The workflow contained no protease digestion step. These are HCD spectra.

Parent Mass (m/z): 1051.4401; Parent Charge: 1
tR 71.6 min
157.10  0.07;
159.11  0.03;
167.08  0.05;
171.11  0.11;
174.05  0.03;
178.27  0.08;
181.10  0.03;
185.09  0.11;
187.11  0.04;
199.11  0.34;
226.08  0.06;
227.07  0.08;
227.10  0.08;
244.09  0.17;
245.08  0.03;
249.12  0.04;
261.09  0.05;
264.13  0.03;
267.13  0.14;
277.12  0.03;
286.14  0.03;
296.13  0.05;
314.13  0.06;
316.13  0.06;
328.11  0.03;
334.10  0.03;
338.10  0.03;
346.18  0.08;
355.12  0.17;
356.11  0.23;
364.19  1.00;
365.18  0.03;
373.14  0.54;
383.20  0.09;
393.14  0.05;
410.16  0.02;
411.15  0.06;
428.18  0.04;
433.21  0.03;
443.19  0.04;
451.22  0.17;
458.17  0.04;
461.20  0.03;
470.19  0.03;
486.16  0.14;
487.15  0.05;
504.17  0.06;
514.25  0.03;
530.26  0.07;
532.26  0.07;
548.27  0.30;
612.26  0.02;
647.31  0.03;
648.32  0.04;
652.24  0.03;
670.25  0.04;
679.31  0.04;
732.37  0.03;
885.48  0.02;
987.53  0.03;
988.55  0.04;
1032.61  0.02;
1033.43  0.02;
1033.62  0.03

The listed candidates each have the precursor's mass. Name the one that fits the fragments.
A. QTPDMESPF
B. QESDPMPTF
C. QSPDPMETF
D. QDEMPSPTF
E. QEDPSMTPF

Option D, QDEMPSPTF. Series b and y, matched ions: 0 for A, 2 for B, 2 for C, 8 for D and 4 for E.

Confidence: confident
Identified fragments:
y2: 267.13
y3: 364.19
y4: 451.22
y5: 548.27
y6: 679.31
b2: 244.09
b3: 373.14
b4: 504.17
y2-H2O: 249.12
y3-H2O: 346.18
y4-H2O: 433.21
y5-H2O: 530.26
b4-H2O: 486.16
b4-NH3: 487.15
b6-H2O: 670.25
parent-H2O: 1033.43
PS-CO internal: 157.10
PS-H2O internal: 167.08
PT-CO internal: 171.11
PT-H2O internal: 181.10
PS internal: 185.09
PT internal: 199.11
DE-H2O internal: 227.07
DE internal: 245.08
EM internal: 261.09
SPT internal: 286.14
MPS internal: 316.13
PSPT internal: 383.20